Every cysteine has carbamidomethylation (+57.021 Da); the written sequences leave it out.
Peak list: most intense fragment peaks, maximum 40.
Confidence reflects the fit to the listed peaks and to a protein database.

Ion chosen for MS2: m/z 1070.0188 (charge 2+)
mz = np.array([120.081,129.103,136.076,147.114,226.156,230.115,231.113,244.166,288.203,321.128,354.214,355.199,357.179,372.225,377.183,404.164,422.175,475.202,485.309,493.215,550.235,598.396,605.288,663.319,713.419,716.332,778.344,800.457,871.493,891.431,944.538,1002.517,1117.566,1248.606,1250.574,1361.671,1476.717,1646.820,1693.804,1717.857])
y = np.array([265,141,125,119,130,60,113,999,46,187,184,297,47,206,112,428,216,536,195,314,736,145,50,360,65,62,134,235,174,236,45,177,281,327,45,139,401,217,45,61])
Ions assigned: y1 (147.11); y2 (244.17); y3 (372.23); y4 (485.31); y5 (598.40); y6 (713.42); y7 (800.46); y8 (871.49); y10 (1117.57); y11 (1248.61); y12 (1361.67); y13 (1476.72); y15 (1646.82); y16 (1717.86); b2 (321.13); b3 (422.18); b4 (493.22); b5 (550.24); b6 (663.32); b7 (778.34); b8 (891.43); y1-H2O (129.10); y2-H2O (226.16); y3-H2O (354.21); y3-NH3 (355.20); b3-H2O (404.16); b4-H2O (475.20); int TAG (230.12); int AGID (357.18); int FTAG (377.18); Imm-F (120.08)
Rank 1: [+42.0106]-MFTAGIDLMDMASDILQPK
Estimated confidence: 0.99
Calculated mass: 2138.0098 Da | Matched intensity: 92% | Bond coverage: 16 of 18 | Source protein: Delta(3,5)-Delta(2,4)-dienoyl-CoA isomerase, mitochondrial (ECH1, Q13011) | Measured neutral mass: 2138.023 Da | Stretches of unproven order: M1-F2, D10-M11

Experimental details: Species of origin: Homo sapiens. Peptides were generated by digestion with trypsin. Method used for fragmentation: HCD.